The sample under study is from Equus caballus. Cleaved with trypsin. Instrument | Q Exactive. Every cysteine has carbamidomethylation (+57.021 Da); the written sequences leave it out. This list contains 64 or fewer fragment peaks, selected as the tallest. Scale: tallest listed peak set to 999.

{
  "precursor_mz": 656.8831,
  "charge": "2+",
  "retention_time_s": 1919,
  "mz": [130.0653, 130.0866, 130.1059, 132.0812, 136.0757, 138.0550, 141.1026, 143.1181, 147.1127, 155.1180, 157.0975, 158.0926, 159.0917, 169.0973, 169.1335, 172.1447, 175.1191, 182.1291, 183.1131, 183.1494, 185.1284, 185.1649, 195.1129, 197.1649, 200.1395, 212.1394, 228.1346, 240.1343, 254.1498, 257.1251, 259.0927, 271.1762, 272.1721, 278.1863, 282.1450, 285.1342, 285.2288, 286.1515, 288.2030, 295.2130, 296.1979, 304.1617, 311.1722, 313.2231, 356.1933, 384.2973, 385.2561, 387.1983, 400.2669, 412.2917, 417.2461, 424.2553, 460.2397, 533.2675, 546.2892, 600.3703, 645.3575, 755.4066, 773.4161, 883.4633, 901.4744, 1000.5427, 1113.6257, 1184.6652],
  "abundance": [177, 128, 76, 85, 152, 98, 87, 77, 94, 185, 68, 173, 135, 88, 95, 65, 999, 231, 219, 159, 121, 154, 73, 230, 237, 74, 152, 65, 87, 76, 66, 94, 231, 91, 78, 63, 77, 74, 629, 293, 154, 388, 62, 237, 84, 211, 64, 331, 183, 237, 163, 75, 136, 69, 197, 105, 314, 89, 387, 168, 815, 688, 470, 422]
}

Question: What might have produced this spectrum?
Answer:
1. KALVQQVEELR, 99%

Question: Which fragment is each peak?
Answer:
- 158.09: y1-NH3
- 172.14: a2
- 175.12: y1
- 182.13: b2-H2O
- 183.11: b2-NH3
- 185.13: internal AL
- 200.14: b2
- 228.13: internal VQ
- 257.13: internal QQ
- 259.09: internal EE
- 271.18: y2-NH3
- 285.23: a3
- 288.20: y2
- 295.21: b3-H2O
- 296.20: b3-NH3
- 313.22: b3
- 356.19: internal VQQ
- 384.30: a4
- 412.29: b4
- 417.25: y3
- 546.29: y4
- 645.36: y5
- 755.41: y6-H2O
- 773.42: y6
- 883.46: y7-H2O
- 901.47: y7
- 1000.54: y8
- 1113.63: y9
- 1184.67: y10

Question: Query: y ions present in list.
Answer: y1, y2, y3, y4, y5, y6, y7, y8, y9 and y10.